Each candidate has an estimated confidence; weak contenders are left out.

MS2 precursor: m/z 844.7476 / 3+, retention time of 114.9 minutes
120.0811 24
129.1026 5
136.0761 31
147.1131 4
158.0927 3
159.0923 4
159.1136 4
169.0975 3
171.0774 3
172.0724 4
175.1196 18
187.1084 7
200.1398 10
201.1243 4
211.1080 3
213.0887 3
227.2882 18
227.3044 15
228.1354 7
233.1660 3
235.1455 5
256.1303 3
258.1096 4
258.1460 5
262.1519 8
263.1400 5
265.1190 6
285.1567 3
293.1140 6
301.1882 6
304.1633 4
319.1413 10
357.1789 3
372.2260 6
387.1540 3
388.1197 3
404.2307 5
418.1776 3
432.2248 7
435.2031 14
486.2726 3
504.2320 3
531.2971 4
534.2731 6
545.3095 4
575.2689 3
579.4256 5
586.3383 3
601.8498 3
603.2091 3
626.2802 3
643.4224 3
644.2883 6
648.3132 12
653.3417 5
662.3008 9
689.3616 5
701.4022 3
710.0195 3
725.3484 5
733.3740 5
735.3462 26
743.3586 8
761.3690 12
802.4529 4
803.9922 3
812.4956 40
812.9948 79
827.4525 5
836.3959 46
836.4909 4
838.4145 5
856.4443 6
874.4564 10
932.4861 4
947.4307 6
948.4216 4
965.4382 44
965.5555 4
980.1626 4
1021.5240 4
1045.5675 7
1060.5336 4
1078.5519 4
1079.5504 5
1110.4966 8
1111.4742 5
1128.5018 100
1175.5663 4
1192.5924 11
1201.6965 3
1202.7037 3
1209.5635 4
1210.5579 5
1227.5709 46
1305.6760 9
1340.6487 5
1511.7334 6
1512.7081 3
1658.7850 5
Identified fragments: 175.1196: y1 +R; 304.1633: y2 +E; 435.2031: y3 +M; 534.2731: y4 +V; 648.3132: y5 +N; 735.3462: y6 +S; 836.3959: y7 +T; 965.4382: y8 +E; 1128.5018: y9 +Y; 1227.5709: y10 +V; 1340.6487: y11 +I; 1511.7334: y13 +GN; 1658.7850: y14 +F; 187.1084: b2 +VS; 504.2320: b5 +STE; 662.3008: b7 +TG; 761.3690: b8 +V; 874.4564: b9 +I; 1021.5240: b10 +F; 1078.5519: b11 +G; 1192.5924: b12 +N; 1305.6760: b13 +I; 158.0927: y1-17; 418.1776: y3-17; 947.4307: y8-18; 948.4216: y8-17; 1110.4966: y9-18; 1111.4742: y9-17; 1209.5635: y10-18; 169.0975: b2-18; 256.1303: b3-18; 357.1789: b4-18; 644.2883: b7-18; 743.3586: b8-18; 856.4443: b9-18; 1060.5336: b11-18; 1175.5663: b12-17; 159.1136: a2; 733.3740: a8; 172.0724: GN internal; 200.1398: NI-28 internal; 228.1354: NI internal; 235.1455: VY-28 internal; 258.1460: TGV internal; 263.1400: VY internal; 265.1190: YE-28 internal; 285.1567: GNI internal; 293.1140: YE internal; 319.1413: FGN internal; 432.2248: IFGN internal; 120.0811: Imm-F; 136.0761: Imm-Y; 1079.5504: b11 iso1; 1210.5579: y10-18 iso1
Interpretation: VSSTETGVIFGNIVYETSNVMER, 99%
Modified residues: none; Molecular formula: C109H174N28O39S; Monoisotopic mass: 2531.2214 Da; Matched intensity: 66%; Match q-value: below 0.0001; Neutral mass: 2531.221 Da; Order taken from the database: V1-S2, S3-E5, T6-G7

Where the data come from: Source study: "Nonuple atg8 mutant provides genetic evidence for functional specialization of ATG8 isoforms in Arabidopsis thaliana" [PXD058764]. Origin (species): Arabidopsis thaliana. The study tests whether the nine ATG8 isoforms of Arabidopsis thaliana have specialised functions, using a nonuple atg8 mutant complemented with single isoforms. Proximity labelling proteomics (TurboID fused to ATG8A or ATG8H, with TurboID alone as control) in seedlings under nitrogen starvation or control medium identifies isoform-specific interactors. Experimental condition: strain: Col-0; material: seedlings, 7-day-old; extract: streptavidin pull-down of biotinylated proteins, on-bead trypsin digest. The enzyme used for digestion was trypsin. Instrument and fragmentation method: Orbitrap Exploris 480, HCD.